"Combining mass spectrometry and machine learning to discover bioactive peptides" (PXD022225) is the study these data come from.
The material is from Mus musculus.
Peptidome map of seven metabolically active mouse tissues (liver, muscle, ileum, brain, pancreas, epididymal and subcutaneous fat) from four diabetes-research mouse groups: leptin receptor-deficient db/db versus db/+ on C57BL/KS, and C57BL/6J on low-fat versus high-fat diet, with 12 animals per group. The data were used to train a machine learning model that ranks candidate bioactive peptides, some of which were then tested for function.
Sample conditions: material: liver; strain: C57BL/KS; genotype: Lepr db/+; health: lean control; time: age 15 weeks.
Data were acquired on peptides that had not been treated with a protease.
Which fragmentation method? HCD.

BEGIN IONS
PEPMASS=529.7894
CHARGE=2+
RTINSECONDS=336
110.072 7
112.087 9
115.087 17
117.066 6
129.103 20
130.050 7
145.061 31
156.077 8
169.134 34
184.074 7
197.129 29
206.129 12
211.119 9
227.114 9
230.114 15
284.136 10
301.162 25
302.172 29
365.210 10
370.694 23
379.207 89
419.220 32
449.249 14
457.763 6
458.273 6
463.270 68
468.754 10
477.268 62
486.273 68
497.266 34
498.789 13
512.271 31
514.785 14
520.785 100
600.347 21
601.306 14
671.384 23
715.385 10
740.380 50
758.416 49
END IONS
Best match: GSRSAAARPVS
Probability correct: 99%
Mods: none
Elemental formula: C42H75N17O15
Precursor mass error: +1.3 ppm
Cleavages seen: 7 of 10
Matched peaks: {"imm R-NH3": 112.087, "a2": 117.066, "b2": 145.061, "int(PV-CO)": 169.134, "int(PV)": 197.129, "int(SAA)": 230.114, "b3-NH3": 284.136, "b3": 301.162, "y3": 302.172, "b8-NH3++": 370.694, "b8++": 379.207, "b9-NH3++": 419.220, "y9-NH3++": 449.249, "y9++": 457.763, "y4": 458.273, "b10-NH3++": 468.754, "b10++": 477.268, "p-H2O++": 520.785, "y6": 600.347, "b7": 601.306, "y7": 671.384, "b8-NH3": 740.380, "y8": 758.416}